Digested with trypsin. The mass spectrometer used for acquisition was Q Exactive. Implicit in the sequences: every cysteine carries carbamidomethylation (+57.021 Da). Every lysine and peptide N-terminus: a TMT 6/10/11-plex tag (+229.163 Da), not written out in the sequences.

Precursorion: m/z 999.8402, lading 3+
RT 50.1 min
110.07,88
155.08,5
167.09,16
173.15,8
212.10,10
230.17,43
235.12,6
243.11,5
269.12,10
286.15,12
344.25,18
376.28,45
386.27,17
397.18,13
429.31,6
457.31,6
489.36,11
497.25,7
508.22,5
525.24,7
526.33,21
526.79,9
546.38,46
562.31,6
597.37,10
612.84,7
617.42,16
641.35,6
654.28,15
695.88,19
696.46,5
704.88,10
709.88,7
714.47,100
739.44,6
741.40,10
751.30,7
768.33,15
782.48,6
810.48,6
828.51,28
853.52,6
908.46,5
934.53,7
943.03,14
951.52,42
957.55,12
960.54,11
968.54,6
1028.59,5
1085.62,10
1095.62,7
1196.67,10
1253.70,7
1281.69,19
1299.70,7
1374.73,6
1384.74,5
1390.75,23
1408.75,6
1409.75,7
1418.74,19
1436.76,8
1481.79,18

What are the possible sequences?
RAS(ph)AAAAAGGGATGHPGGGQGAENPAGLK
Reliability: near certain, 99%

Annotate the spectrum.
y1 376.28, y2 489.36, y3 546.38, y4 617.42, y5 714.47, y6 828.51, y7 957.55, y8 1028.59, y9 1085.62, y13 1384.74, y14 1481.79, y14²⁺ 741.40, b1 386.27, b2 457.31, b7 908.46, b3-H3PO4 526.33, b4-H3PO4 597.37, b6-H3PO4 739.44, b7-H3PO4 810.48, b11-H3PO4²⁺ 526.79, b12-H3PO4²⁺ 562.31, b13-H3PO4²⁺ 612.84, b14-H3PO4 1281.69, b14-H3PO4²⁺ 641.35, b15-H3PO4 1418.74, b15-H3PO4²⁺ 709.88, a2 429.31, int PG 155.08, int NP 212.10, int HP 235.12, int GGQ 243.11, int PGGG 269.12, int PGGGQ 397.18, immonium H 110.07, intact tag 230.17

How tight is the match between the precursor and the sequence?
Compared with the calculated m/z (999.8401), the error amounts to +0.1 ppm.

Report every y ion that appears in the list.
y1, y2, y3, y4, y5, y6, y7, y8, y9, y13 and y14.

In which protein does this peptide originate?
Sperm-associated antigen 1 (SPAG1, Q07617), residues 421 to 449.